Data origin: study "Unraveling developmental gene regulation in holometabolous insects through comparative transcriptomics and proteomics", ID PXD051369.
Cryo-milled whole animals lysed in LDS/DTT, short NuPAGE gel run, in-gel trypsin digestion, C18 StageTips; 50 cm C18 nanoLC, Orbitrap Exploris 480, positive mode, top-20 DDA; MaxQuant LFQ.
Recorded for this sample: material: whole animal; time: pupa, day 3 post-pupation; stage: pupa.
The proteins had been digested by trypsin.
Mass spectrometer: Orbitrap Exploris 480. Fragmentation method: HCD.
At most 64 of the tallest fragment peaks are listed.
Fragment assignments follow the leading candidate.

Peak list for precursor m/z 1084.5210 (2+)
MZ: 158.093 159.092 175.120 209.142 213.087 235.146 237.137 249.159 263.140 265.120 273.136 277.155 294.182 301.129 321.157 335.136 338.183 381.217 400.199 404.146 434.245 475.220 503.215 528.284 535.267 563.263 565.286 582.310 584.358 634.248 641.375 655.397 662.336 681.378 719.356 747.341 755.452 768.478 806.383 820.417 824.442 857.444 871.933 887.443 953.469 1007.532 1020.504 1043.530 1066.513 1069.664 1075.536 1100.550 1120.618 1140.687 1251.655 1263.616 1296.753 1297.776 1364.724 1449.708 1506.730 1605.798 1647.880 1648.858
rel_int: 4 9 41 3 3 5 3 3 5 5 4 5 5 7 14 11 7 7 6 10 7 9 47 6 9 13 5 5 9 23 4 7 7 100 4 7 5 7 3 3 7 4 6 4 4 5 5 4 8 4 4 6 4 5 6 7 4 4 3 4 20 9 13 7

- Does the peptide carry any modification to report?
  Nope.

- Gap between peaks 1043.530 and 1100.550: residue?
  The distance between the peaks is 57.020, which fits the residue mass of glycine (G), 57.021.

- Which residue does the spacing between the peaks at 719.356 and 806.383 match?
  The spacing comes out at 87.027. That corresponds to serine (S), residue mass 87.032.

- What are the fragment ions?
  159.092: imm. W, 235.146: a2, 263.140: b2, 277.155: y2-NH3, 294.182: y2, 381.217: y3, 400.199: internal-VYH, 528.284: y4, 535.267: a4, 563.263: b4, 641.375: y5, 662.336: b5, 719.356: b6, 806.383: b7, 857.444: y7, 871.933: y15++, 887.443: b8-H2O, 953.469: y16++, 1043.530: y8, 1075.536: prec-H2O++, 1100.550: y9, 1263.616: y10, 1449.708: y12, 1506.730: y13, 1605.798: y14

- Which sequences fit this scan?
  YVYHVGSVYGWSELFSFK
Assignment confidence: 0.90
Other contenders: none found

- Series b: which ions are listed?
  b2, b4, b5, b6 and b7.

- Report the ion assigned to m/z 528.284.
  At m/z 528.284: y4, corresponding to the last 4 residues (FSFK), charge 1+.